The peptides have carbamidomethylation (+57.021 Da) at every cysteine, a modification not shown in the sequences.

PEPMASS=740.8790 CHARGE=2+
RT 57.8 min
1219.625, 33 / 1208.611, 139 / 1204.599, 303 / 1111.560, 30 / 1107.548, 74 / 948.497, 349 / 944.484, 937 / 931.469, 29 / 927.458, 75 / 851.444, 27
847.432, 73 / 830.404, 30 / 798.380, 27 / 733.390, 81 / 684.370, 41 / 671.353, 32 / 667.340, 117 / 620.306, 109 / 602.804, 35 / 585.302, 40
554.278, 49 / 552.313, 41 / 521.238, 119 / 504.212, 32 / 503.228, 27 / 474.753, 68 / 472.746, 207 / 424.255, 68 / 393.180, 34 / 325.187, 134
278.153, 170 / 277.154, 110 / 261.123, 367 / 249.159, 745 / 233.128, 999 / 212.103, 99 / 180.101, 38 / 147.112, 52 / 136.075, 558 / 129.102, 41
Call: YIPYPNLVQDMK (confidence 0.99)
Modifications: none
Chemical formula: C69H105N15O19S
Calculated monoisotopic mass: 1479.7432 Da
Bonds covered: 10 of 11
Precursor neutral mass: 1479.743 Da
Residues the ladder does not order: Y1-I2
Annotation: [(944.484, "y8"), (249.159, "a2"), (136.075, "Y immonium"), (261.123, "y2-NH3"), (1204.599, "y10"), (472.746, "y8++"), (278.153, "y2"), (325.187, "int. PNL"), (521.238, "y4"), (667.340, "int. PNLVQD"), (277.154, "b2"), (620.306, "y5"), (212.103, "int. PN"), (733.390, "y6"), (927.458, "y8-NH3"), (1107.548, "y9"), (847.432, "y7"), (424.255, "int. PNLV"), (147.112, "y1"), (554.278, "y9++"), (129.102, "y1-H2O"), (684.370, "int. PYPNLV"), (552.313, "int. PNLVQ"), (585.302, "int. PYPNL"), (602.804, "y10++"), (393.180, "y3"), (504.212, "y4-NH3"), (830.404, "y7-NH3"), (503.228, "y4-H2O")]

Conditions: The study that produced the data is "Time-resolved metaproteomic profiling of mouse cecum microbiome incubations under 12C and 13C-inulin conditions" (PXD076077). Enzyme used for proteolysis: trypsin. MS/MS on Orbitrap Fusion, fragmentation by HCD.